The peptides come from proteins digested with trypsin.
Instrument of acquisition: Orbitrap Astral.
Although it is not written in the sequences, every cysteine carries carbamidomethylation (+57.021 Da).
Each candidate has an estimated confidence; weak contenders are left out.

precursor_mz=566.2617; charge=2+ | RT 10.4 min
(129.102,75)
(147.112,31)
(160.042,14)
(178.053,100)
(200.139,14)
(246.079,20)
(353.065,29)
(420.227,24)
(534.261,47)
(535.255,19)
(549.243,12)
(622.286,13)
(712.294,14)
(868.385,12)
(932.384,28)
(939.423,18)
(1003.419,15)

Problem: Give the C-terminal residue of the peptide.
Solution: Lysine, symbol K.

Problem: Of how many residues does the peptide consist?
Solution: 9 amino acid residues.

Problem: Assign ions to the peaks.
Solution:
ion	m/z
y1+	147.112
y3+	420.227
y4+	535.255
y5+	622.286
y7+	932.384
y8+	1003.419
b2+	200.139
b6+	712.294
y1-H2O+	129.102
y7-CH4SO+	868.385
y8-CH4SO+	939.423
prec-CH4SO++	534.261

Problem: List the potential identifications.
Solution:
- KAYM(ox)SDCLK: firm

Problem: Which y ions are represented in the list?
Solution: y1, y3, y4, y5, y7 and y8.

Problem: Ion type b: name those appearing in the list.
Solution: b2 and b6.